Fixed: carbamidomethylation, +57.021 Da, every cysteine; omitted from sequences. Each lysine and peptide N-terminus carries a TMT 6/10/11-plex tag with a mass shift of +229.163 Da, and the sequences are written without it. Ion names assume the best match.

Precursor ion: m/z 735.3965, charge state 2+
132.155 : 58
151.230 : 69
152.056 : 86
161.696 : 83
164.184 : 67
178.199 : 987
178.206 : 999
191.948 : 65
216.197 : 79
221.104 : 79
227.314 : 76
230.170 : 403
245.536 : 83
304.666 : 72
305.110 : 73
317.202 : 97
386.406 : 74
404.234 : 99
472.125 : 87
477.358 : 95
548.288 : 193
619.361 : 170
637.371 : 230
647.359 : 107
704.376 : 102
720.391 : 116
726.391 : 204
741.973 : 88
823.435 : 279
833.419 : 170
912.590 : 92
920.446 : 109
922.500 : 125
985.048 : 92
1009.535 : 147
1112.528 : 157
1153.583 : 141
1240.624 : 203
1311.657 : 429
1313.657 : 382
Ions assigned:
230.170  tag ion
317.202  b1
404.234  b2
548.288  b4
619.361  y4-H2O
637.371  y4
647.359  b5
704.376  b6
726.391  precursor-H2O²⁺
823.435  y6
833.419  b7
920.446  b8
922.500  y7
1009.535  y8
1153.583  y10
ID: SSGSVGESSSK
Confidence: 99%
Mass error: +0.6 ppm | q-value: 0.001 | From protein: Keratin, type I cytoskeletal 10 (KRT10, P13645) | Location: 570-580 | Species: Homo sapiens | Measured neutral mass: 1468.778 Da

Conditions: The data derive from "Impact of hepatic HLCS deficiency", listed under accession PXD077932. The sample comes from Mus musculus. Sample details: run type: fraction series; material: liver; genotype: Hlcs floxed; time: 24 h fasted; tmt mix: eGFP-injected control and iCre-injected Hlcs liver knockout; fraction: 18. For digestion, trypsin was used. Acquisition details: instrument Orbitrap Fusion Lumos, fragmentation HCD.